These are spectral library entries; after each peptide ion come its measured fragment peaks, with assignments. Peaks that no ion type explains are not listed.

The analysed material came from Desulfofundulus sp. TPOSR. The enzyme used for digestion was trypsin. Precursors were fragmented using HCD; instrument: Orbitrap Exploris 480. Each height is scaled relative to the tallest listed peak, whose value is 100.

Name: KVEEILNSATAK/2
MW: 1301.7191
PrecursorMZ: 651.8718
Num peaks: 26
101.108 7 a1
129.103 100 y1-H2O
130.088 5 y1-NH3
147.114 15 y1
218.151 8 y2
228.172 9 b2
319.200 6 y3
357.215 5 b3
390.237 4 y4
477.270 8 y5
486.259 5 b4
571.352 4 a5
591.311 14 y6
599.341 6 b5
642.867 8 precursor-H2O(2+)
643.354 21 precursor-NH3(2+)
704.398 27 y7
712.432 5 b6
817.484 15 y8
946.530 16 y9
984.540 4 b9
1057.563 6 y10-H2O
1075.570 59 y10
1085.585 3 b10
1156.619 9 b11
1174.634 32 y11
Posterior probability: 0.99

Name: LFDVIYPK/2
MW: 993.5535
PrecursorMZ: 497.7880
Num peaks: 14
120.081 100 immonium F
129.103 11 y1-H2O
233.166 100 a2
244.167 93 y2
261.162 21 b2
328.189 30 internal DVI
362.172 14 internal FDV
376.188 21 b3
407.232 44 y3
475.259 12 b4
520.314 15 y4
619.384 22 y5
734.412 93 y6
881.486 47 y7
Posterior probability: 0.99

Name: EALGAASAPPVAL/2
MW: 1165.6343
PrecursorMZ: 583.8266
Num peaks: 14
132.103 67 y1
201.089 29 b2
203.141 77 y2
294.183 32 internal PPV
327.170 13 internal ASAP
365.222 37 internal APPV
399.262 13 y4
424.223 28 b5-H2O
495.254 12 b6-H2O
496.317 100 y5
600.301 17 b7
653.332 49 b8-H2O
671.339 52 b8
768.389 20 b9
Posterior probability: 0.99